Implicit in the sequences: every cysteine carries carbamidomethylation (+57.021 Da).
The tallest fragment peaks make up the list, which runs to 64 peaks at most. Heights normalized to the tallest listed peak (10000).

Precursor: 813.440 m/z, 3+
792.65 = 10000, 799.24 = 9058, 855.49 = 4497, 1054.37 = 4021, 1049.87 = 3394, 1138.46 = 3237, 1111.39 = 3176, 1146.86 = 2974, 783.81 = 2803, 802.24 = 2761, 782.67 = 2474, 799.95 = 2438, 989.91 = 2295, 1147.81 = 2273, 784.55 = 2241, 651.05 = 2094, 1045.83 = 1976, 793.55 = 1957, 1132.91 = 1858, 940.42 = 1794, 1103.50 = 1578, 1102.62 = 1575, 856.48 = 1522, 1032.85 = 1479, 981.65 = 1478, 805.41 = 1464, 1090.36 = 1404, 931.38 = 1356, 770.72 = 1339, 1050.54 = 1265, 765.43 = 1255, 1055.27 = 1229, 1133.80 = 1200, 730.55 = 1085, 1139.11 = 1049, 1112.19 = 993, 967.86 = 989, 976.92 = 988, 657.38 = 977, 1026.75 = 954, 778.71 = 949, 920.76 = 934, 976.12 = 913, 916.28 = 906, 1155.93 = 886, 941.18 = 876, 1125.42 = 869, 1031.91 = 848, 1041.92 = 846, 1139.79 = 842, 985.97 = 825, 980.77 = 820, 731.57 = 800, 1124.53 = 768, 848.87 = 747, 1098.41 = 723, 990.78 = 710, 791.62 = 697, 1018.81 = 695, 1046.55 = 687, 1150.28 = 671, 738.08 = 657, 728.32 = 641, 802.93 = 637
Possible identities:
  [Carbamyl]-ALLEIYERLRPGEPPTVENAK [0.70]
Labelled peaks:
b13^2	792.65
y8	855.49
b18^2	1054.37
y18^2	1049.87
y11	1138.46
b19^2	1111.39
b20^2	1146.86
y14^2	782.67
b10^2	651.05
y8 iso1	856.48
y19^3	738.08

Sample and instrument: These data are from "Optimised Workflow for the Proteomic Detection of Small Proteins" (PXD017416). Organism: Bacillus subtilis subsp. subtilis str. 168. Recorded for this sample: strain: 168 trp+; material: cells; extract: Lys-C digest; method: LTQ Orbitrap Elite, CID. Fragmentation mode: CID. MS2 resolution: low (0.5 m/z tolerance).